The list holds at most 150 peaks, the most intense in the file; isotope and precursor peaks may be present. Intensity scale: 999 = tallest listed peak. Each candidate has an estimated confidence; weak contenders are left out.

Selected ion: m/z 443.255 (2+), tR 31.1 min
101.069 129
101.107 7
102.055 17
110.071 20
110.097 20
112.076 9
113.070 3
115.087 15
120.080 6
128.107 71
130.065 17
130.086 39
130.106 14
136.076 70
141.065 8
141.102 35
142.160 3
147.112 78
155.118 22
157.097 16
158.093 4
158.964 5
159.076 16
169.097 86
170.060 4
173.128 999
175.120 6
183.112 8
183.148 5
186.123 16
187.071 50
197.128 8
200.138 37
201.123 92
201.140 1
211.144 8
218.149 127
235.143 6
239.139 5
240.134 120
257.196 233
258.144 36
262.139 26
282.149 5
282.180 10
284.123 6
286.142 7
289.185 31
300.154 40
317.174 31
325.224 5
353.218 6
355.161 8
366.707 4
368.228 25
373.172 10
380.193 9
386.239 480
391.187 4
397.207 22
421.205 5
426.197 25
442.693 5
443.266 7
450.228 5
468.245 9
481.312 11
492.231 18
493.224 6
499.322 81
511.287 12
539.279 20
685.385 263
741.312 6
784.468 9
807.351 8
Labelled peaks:
147.112	y1 +K
218.149	y2 +A
289.185	y3 +A
386.239	y4 +P
499.322	y5 +L
685.385	y7 +GE
201.123	b2 +TV
258.144	b3 +G
130.086	y1-17
200.138	y2-18
368.228	y4-18
183.112	b2-18
240.134	b3-18
173.128	a2
141.102	internal-PA-28
157.097	internal-VG
159.076	internal-GE-28
169.097	internal-PA
183.148	internal-LP-28
187.071	internal-GE
211.144	internal-LP
282.180	internal-LPA
300.154	internal-GEL
353.218	internal-LPAA
397.207	internal-GELP
101.107	K immonium
102.055	E immonium
201.140	y2-18 iso1
Possible identities:
  TVGELPAAK	99%
Elemental formula: C39H68N10O13; Bonds covered: 7 of 8; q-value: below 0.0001; Precursor neutral mass: 884.495 Da; Order taken from the database: T1-V2

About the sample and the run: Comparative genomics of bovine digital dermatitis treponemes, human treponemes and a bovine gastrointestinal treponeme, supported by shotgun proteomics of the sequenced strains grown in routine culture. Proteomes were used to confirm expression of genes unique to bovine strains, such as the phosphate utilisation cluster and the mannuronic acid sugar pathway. Recorded for this sample: material: cell pellet. Peptides were generated by digestion with trypsin. These spectra were measured on Q Exactive.